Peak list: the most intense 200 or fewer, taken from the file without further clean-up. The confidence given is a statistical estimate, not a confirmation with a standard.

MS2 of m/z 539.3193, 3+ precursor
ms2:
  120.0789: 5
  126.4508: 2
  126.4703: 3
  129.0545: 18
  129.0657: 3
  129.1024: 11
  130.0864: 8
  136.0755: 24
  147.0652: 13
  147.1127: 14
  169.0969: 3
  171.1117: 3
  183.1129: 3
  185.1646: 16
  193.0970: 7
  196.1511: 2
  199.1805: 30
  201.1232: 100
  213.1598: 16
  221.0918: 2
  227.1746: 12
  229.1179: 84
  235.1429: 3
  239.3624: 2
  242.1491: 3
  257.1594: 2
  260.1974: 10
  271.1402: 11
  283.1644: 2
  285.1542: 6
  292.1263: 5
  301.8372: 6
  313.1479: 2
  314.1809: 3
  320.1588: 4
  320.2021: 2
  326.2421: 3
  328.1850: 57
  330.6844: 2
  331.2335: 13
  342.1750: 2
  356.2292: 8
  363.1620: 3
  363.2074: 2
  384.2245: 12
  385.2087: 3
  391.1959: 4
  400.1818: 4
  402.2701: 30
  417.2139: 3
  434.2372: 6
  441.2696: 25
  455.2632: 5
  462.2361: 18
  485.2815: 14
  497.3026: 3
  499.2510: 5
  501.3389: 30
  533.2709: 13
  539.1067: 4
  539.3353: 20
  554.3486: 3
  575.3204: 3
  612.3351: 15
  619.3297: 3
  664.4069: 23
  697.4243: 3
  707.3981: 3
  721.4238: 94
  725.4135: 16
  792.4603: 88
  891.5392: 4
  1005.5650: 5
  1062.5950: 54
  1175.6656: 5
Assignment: DLVIIGGGVAGYVAAIK, probability 0.99
Chemical formula: C75H126N18O21
Matched intensity: 79%
Bond coverage: 14 of 16
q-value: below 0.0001
Residues the ladder does not order: D1-L2
Fragment ions:
ion	m/z
y1 +K	147.1127
y2 +I	260.1974
y3 +A	331.2335
y4 +A	402.2701
y5 +V	501.3389
y6 +Y	664.4069
y7 +G	721.4238
y8 +A	792.4603
y9 +V	891.5392
y11 +GG	1005.5650
y12 +G	1062.5950
y13 +I	1175.6656
b2 +DL	229.1179
b3 +V	328.1850
b4 +I	441.2696
b5 +I	554.3486
b8 +GGG	725.4135
y1-H2O	129.1024
y1-NH3	130.0864
b8-H2O	707.3981
a2	201.1232
a8	697.4243
internal-AG	129.0657
internal-IG	171.1117
internal-LV-CO	185.1646
internal-GY-CO	193.0970
internal-II-CO	199.1805
internal-LV	213.1598
internal-GY	221.0918
internal-II	227.1746
internal-VAA	242.1491
internal-GGGV	271.1402
internal-IGGG	285.1542
internal-AGY	292.1263
internal-GYV	320.1588
internal-LVI	326.2421
internal-VAGY	391.1959
Imm-Y	136.0755

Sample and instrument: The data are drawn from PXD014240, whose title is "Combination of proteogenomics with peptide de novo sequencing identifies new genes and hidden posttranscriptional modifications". The sample was taken from Sordaria macrospora. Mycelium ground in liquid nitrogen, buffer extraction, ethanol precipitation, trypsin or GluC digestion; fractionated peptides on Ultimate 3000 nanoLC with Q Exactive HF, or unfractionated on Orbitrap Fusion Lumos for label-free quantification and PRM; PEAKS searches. The sample: strain: R19027 (wild type); genotype: wild type; genome: PRJNA391581; material: mycelium; time: 7 days; medium: BMM liquid medium; method: trypsin digestion, pH 8. Proteins were cut into peptides with trypsin.